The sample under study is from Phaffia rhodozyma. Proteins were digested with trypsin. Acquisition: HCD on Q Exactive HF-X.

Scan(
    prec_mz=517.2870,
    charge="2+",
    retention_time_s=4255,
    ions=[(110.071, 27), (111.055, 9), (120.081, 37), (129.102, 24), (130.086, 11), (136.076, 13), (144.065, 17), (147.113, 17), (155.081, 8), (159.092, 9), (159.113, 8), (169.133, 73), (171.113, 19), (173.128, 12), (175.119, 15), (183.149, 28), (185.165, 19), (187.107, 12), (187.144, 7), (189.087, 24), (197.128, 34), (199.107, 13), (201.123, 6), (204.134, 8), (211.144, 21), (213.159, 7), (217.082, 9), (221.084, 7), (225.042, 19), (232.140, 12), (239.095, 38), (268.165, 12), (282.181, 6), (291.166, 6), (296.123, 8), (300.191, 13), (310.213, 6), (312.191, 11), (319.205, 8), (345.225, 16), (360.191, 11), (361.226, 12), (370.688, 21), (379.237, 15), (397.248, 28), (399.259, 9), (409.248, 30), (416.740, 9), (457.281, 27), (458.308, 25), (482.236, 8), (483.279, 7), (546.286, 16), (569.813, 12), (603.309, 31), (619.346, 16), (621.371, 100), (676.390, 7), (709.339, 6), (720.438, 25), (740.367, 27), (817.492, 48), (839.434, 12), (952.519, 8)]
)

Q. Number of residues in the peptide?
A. It has 9 residues.

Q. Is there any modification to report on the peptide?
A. No, there is none to report.

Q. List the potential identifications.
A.
* DTPVYLLGR (99%)

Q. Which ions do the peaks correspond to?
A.
immonium Y	136.08
y1	175.12
a2	189.09
b2	217.08
y2	232.14
b3-H2O	296.12
y3	345.23
internal-PVY	360.19
y7++	409.25
y4	458.31
y5	621.37
y6	720.44
y7	817.49
Further peaks fit a co-eluting peptide: TPLVSVLVHGPASSGK [z=3] - y1 147.11, b2 199.11, y2 204.13, y3 291.17, b3 312.19, y6 546.29, y7 603.31, y8 740.37, y9 839.43, y10 952.52